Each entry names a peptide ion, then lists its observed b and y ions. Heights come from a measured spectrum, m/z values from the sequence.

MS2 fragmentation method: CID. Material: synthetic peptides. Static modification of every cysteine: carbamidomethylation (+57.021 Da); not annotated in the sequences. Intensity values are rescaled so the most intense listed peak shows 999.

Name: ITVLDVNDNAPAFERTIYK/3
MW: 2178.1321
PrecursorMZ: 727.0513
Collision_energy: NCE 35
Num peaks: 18
215.139 20 b2
314.207 30 b3
427.292 50 b4
524.308 30 y4
542.318 40 b5
562.809 30 y9 2+
598.327 20 y10 2+
641.387 30 b6
712.862 80 y12 2+
769.884 320 y13 2+
819.418 290 y14 2+
870.457 10 b8
876.931 939 y15 2+
933.473 879 y16 2+
935.489 20 b17 2+
983.007 999 y17 2+
984.500 270 b9
1033.531 190 y18 2+

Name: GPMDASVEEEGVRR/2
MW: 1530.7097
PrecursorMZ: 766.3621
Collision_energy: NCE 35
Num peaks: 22
331.220 20 y2
401.149 40 b4
472.186 10 b5
487.310 110 y4
530.773 30 y9 2+
566.291 999 y10 2+
616.353 100 y5
623.805 210 y11 2+
658.286 20 b7
679.306 20 b13 2+
689.325 80 y12 2+
737.851 40 y13 2+
745.395 110 y6
787.329 10 b8
874.438 30 y7
916.372 20 b9
973.506 20 y8
1045.414 30 b10
1060.538 20 y9
1131.575 20 y10
1246.602 10 y11
1357.605 80 b13

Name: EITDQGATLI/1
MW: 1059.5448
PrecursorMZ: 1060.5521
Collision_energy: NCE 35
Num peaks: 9
587.267 76 b5
602.351 63 y6
644.289 25 b6
715.326 177 b7
717.378 38 y7
816.373 367 b8
818.425 89 y8
929.457 999 b9
931.509 13 y9

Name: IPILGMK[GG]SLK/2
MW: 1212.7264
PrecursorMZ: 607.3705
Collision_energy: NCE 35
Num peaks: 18
211.144 90 b2
324.228 150 b3
347.229 40 y3
437.312 60 b4
445.760 20 y7 2+
494.334 30 b5
502.302 60 y8 2+
550.828 999 y9 2+
589.367 70 y4
625.374 10 b6
720.407 60 y5
777.429 390 y6
867.512 30 b7
890.513 270 y7
954.544 20 b8
1003.597 140 y8
1067.628 40 b9
1100.650 40 y9

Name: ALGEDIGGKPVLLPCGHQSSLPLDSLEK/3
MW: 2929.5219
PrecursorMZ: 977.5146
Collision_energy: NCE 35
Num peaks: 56
371.193 20 b4
389.239 20 y3
469.751 20 b10 2+
476.271 230 y4
486.219 50 b5
591.298 50 y5
599.304 80 b6
608.825 20 y11 2+
632.369 20 b13 2+
656.325 70 b7
677.354 50 y12 2+
705.865 20 y13 2+
713.346 40 b8
785.880 30 y14 2+
789.421 20 b16 2+
801.435 390 y7
834.406 999 y15 2+
841.441 150 b9
857.951 60 b17 2+
890.949 230 y16 2+
914.519 90 y8
921.980 300 b18 2+
938.494 30 b10
947.491 160 y17 2+
965.496 80 b19 2+
997.025 10 y18 2+
1001.551 100 y9
1009.012 60 b20 2+
1037.563 120 b11
1045.551 819 y19 2+
1065.554 260 b21 2+
1088.583 260 y10
1109.599 80 y20 2+
1114.081 20 b22 2+
1138.109 150 y21 2+
1150.647 100 b12
1166.620 519 y22 2+
1170.623 70 b23 2+
1216.642 80 y11
1223.162 150 y23 2+
1228.136 270 b24 2+
1263.731 390 b13
1271.652 80 b25 2+
1280.676 130 y24 2+
1328.194 80 b26 2+
1345.197 20 y25 2+
1353.701 30 y12
1360.783 10 b14
1373.708 80 y26 2+
1392.715 100 b27 2+
1410.722 30 y13
1520.814 10 b15
1570.753 20 y14
1577.836 30 b16
1667.806 140 y15
1780.890 10 y16